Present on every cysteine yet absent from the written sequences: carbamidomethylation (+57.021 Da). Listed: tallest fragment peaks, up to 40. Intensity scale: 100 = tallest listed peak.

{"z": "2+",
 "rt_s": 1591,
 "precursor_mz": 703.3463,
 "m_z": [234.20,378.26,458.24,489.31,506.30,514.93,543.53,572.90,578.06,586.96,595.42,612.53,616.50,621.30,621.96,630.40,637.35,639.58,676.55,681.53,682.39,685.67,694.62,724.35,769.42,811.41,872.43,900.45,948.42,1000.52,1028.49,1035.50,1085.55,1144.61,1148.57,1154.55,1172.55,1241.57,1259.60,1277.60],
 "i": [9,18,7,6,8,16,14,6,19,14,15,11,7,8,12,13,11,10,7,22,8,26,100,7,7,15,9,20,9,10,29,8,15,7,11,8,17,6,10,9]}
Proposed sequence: TRISHSSMQGSSK - 99%
Molecular formula: C55H96N20O21S | Monoisotopic mass: 1404.6780 Da | Mass error: +0.1 ppm | Explained intensity: 74% | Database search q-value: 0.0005 | Order taken from the database: T1-R2
What each peak is: 234.20 [y2] | 378.26 [y4] | 458.24 [b4] | 489.31 [y5-NH3] | 506.30 [y5] | 514.93 [b9++] | 543.53 [b10++] | 586.96 [b11++] | 595.42 [b5] | 630.40 [b12++] | 637.35 [y6] | 694.62 [precursor-H2O++] | 724.35 [y7] | 769.42 [b7] | 811.41 [y8] | 872.43 [a8] | 900.45 [b8] | 948.42 [y9] | 1000.52 [a9] | 1028.49 [b9] | 1035.50 [y10] | 1085.55 [b10] | 1144.61 [a11] | 1148.57 [y11] | 1154.55 [b11-H2O] | 1172.55 [b11] | 1241.57 [b12-H2O] | 1259.60 [b12]

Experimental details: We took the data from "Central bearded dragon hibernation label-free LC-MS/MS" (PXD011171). Organism of origin: Pogona vitticeps. The proteins were cleaved with trypsin. Instrument for these spectra: Orbitrap Fusion Lumos. Low-resolution MS/MS; allow 0.5 m/z on fragment masses.